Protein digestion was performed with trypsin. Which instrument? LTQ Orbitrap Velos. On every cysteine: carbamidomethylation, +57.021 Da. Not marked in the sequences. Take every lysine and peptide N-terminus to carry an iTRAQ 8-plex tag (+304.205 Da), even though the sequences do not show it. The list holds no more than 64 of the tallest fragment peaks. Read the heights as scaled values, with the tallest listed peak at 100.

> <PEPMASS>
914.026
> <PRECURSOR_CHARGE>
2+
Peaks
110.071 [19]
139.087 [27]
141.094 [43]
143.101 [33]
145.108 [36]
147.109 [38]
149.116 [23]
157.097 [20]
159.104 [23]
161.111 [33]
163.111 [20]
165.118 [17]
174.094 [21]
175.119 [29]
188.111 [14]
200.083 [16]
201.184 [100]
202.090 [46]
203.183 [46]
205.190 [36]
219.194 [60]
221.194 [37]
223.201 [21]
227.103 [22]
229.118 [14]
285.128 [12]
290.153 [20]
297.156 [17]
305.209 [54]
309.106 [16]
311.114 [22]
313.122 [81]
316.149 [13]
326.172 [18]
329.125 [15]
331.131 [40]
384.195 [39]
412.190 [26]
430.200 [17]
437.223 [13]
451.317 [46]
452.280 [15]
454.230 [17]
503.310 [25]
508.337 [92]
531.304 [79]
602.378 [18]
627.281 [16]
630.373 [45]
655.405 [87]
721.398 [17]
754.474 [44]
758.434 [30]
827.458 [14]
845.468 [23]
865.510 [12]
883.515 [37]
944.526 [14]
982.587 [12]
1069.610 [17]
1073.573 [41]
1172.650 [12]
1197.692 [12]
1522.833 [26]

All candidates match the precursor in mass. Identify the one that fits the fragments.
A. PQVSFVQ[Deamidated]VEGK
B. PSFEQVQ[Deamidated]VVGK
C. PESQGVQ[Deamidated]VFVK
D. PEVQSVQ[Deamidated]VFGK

The answer is D, PEVQSVQ[Deamidated]VFGK.

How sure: 0.99
Annotation: y1 = 451.317, y2 = 508.337, y3 = 655.405, y4 = 754.474, y5 = 883.515, y6 = 982.587, y7 = 1069.610, y8 = 1197.692, b2 = 531.304, b3 = 630.373, b4 = 758.434, b5 = 845.468, b6 = 944.526, b7 = 1073.573, b8 = 1172.650, b5-H2O = 827.458, a2 = 503.310, a3 = 602.378, internal SVQ[Deamidated] = 316.149, cleaved tag = 305.209